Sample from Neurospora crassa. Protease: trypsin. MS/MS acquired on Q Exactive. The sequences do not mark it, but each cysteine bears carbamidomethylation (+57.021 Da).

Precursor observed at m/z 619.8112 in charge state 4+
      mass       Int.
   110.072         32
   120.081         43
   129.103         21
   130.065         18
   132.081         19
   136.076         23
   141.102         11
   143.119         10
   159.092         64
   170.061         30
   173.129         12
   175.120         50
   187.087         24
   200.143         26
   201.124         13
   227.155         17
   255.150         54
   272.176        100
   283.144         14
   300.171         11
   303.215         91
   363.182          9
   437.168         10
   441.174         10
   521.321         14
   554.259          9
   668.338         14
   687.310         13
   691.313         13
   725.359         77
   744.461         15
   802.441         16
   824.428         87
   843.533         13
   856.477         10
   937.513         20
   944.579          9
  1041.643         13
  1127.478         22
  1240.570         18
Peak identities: [(175.120, "y1 +R"), (303.215, "y2 +K"), (668.338, "y5 +SYD"), (725.359, "y6 +G"), (363.182, "y6 2+"), (824.428, "y7 +V"), (937.513, "y8 +I"), (300.171, "b2 +WI"), (272.176, "a2"), (173.129, "int IS-CO"), (201.124, "int IS"), (437.168, "int SSFD"), (441.174, "int PGGDN"), (554.259, "int PGGDNL"), (110.072, "imm H"), (120.081, "imm F"), (136.076, "imm Y"), (159.092, "imm W")]
Shortlist:
1. WISSFDIHPGGDNLIVGSYDKR	90%
Formula: C112H166N30O34
Monoisotopic mass: 2475.2183 Da
Precursor mass error: -1.0 ppm
Explained intensity: 63%
Bonds covered: 7 of 21
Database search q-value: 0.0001
From protein: Ribosome biogenesis protein erb1 (erb1, Q7SEM3)
Observed mass: 2475.216 Da
Residues whose order the peaks leave open: W1-I2, S3-L14, S18-D20